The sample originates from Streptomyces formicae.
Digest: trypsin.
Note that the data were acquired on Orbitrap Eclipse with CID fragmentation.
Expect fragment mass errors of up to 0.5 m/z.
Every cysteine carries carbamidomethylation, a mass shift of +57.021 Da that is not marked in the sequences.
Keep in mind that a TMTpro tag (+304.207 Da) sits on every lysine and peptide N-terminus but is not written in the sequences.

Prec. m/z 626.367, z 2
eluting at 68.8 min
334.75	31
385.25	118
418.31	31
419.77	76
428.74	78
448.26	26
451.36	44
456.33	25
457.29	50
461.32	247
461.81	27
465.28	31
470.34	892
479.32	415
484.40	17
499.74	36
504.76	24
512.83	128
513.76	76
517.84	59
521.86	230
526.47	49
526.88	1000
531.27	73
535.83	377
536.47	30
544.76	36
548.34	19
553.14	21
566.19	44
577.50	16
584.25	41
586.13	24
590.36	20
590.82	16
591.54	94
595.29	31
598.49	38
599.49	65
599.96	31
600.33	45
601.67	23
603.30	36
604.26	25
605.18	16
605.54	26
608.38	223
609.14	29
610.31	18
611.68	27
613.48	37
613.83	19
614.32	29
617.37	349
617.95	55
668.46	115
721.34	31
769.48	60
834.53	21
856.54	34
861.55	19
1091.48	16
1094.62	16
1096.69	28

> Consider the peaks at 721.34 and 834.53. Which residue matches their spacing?
The match is leucine or isoleucine (L/I): gap 113.19, residue mass 113.08.

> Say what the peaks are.
584.25 -> y5, 721.34 -> y6 +H, 834.53 -> y7 +I, 418.31 -> b1 +I, 531.27 -> b2 +I, 668.46 -> b3 +H, 769.48 -> b4 +T, 385.25 -> b4^2, 856.54 -> b5 +S, 479.32 -> b6^2 +T, 535.83 -> b7^2 +L, 465.28 -> y4-H2O, 566.19 -> y5-H2O, 617.37 -> parent-H2O^2

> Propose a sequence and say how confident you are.
IIHTSTLY - 99%

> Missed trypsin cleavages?
No.